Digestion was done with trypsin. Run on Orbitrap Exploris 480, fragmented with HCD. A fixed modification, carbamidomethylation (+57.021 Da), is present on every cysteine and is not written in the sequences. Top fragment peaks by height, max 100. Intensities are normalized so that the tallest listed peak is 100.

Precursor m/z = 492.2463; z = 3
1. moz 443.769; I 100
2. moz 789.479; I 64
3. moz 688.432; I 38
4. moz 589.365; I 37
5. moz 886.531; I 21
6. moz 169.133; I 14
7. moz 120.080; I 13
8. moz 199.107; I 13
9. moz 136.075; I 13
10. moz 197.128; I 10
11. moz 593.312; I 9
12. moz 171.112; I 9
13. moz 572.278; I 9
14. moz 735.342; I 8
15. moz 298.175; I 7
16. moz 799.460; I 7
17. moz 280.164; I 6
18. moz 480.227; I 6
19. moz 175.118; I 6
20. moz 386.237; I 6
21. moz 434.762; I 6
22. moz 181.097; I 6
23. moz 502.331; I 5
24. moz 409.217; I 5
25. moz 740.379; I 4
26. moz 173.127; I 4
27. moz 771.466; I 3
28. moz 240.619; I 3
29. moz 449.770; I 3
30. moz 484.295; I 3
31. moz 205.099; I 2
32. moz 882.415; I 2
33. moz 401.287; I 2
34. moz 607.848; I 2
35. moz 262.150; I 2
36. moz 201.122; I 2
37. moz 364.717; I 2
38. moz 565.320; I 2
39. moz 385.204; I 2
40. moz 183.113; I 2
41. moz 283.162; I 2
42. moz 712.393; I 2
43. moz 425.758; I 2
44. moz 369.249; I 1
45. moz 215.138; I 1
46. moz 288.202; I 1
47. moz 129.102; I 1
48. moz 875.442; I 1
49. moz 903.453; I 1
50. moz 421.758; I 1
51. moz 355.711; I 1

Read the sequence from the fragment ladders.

The precursor ion (m/z 492.2463, charge 3+) has a neutral mass of 1473.717 Da.

For the y series, read from the C-terminus and start from water plus a proton (19.018):
y1 175.118: +156.100 = R
y2 262.150: +87.032 = S
y3 409.217: +147.067 = F
y4 572.278: +163.061 = Y
y5 735.342: +163.064 = Y
y6 882.415: +147.073 = F
The last y ion falls 592.31 short of MH+, which corresponds to a gap, left open

b series | from N-terminus | start H+ (1.007):
b? 480.227: +479.220 = a gap, left open
b? 593.312: +113.085 = L/I
b? 740.379: +147.067 = F
b? 903.453: +163.074 = Y

So far the sequence reads [479.220 Da]LFYYFSR, with masses in place of the unread parts. I and L are not distinguished.

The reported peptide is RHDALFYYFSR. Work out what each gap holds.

The gap of 479.220 is RHDA, calculated 479.224.
Whole peptide: calculated 1473.715 Da, measured 1473.717.

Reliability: high
Assignments:
- 120.080: Imm-F
- 136.075: Imm-Y
- 175.118: y1
- 205.099: b3++
- 240.619: b4++
- 262.150: y2
- 409.217: y3
- 480.227: b4
- 565.320: a5
- 572.278: y4
- 593.312: b5
- 735.342: y5
- 740.379: b6
- 875.442: a7
- 882.415: y6
- 903.453: b7